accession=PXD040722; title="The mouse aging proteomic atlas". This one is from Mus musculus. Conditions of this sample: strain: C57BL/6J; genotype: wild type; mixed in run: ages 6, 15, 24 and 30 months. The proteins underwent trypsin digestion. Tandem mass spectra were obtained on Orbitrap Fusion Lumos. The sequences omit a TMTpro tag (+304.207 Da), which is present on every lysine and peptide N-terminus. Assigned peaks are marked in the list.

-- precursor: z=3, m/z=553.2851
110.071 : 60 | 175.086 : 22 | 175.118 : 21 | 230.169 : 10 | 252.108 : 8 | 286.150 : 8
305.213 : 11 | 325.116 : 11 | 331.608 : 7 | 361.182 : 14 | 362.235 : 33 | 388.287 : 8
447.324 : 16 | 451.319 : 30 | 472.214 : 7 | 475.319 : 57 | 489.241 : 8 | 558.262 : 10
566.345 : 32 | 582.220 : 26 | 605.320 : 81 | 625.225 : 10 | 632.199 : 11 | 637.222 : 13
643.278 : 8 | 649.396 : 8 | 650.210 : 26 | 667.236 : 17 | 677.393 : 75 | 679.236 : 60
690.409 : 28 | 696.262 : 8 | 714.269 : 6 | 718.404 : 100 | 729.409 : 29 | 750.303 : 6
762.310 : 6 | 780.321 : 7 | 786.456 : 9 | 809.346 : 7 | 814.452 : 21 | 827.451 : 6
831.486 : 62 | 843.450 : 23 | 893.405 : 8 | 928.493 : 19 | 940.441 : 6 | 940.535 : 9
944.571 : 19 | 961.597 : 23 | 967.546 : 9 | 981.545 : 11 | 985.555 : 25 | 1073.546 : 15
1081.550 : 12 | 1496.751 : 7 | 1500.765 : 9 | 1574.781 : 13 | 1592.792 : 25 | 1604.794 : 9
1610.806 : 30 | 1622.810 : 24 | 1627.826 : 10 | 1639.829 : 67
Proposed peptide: not identified
Neutral mass: 1656.833 Da